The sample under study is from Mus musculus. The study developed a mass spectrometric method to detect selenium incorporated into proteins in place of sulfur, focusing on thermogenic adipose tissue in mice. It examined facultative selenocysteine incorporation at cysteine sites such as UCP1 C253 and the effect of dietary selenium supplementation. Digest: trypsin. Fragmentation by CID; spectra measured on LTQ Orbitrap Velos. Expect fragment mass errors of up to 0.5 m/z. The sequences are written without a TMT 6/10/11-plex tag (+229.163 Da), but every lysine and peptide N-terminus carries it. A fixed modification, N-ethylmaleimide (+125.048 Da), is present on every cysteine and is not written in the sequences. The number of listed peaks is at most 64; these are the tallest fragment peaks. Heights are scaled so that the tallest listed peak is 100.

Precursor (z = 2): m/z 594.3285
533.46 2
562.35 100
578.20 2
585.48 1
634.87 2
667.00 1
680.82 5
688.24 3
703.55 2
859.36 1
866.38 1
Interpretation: VFYNIM[Oxidation]R (90%)
PTMs: oxidation on M6 | Chemical formula: C52[13C]4H87N12[15N]O13S | Theoretical neutral mass: 1186.6372 Da | Error: +4.5 ppm | Matched intensity: 0% | Bond coverage: 0 of 6 | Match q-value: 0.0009 | Protein's organism: Mus musculus | Observed mass: 1186.642 Da | Residues the ladder does not order: V1-R7
Fragment ions: no assignments